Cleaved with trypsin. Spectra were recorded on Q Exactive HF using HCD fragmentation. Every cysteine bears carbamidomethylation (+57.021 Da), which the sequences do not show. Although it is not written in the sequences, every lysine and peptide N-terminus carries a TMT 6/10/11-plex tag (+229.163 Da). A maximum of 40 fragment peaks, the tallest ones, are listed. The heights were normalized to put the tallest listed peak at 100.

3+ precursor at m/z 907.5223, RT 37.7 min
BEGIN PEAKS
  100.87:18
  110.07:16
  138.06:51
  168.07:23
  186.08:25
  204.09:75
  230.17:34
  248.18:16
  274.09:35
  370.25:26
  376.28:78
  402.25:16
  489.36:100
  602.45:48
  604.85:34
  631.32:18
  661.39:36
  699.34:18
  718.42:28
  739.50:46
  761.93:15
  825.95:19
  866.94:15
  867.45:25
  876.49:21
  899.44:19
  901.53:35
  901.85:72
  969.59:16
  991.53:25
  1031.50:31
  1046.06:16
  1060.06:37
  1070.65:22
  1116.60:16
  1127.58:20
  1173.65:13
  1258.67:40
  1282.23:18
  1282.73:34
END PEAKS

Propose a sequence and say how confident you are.
TKDEYLINSQTTEHIIK (0.99)

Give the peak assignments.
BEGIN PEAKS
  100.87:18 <n/a>
  110.07:16 <H immonium>
  138.06:51 <n/a>
  168.07:23 <n/a>
  186.08:25 <n/a>
  204.09:75 <n/a>
  230.17:34 <tag ion>
  248.18:16 <n/a>
  274.09:35 <n/a>
  370.25:26 <y4(2+)>
  376.28:78 <y1>
  402.25:16 <b3(2+)>
  489.36:100 <y2>
  602.45:48 <y3>
  604.85:34 <b6(2+)>
  631.32:18 <n/a>
  661.39:36 <b7(2+)>
  699.34:18 <n/a>
  718.42:28 <b8(2+)>
  739.50:46 <y4>
  761.93:15 <b9(2+)>
  825.95:19 <b10(2+)>
  866.94:15 <n/a>
  867.45:25 <n/a>
  876.49:21 <b11(2+)>
  899.44:19 <n/a>
  901.53:35 <n/a>
  901.85:72 <prec-NH3(3+)>
  969.59:16 <y6>
  991.53:25 <b13(2+)>
  1031.50:31 <n/a>
  1046.06:16 <n/a>
  1060.06:37 <b14(2+)>
  1070.65:22 <y7>
  1116.60:16 <b15(2+)>
  1127.58:20 <n/a>
  1173.65:13 <n/a>
  1258.67:40 <n/a>
  1282.23:18 <n/a>
  1282.73:34 <n/a>
END PEAKS

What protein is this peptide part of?
Isoleucine--tRNA ligase, mitochondrial (Iars2, A0A0G2K261), residues 539 to 555.

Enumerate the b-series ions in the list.
b3, b6, b7, b8, b9, b10, b11, b13, b14 and b15.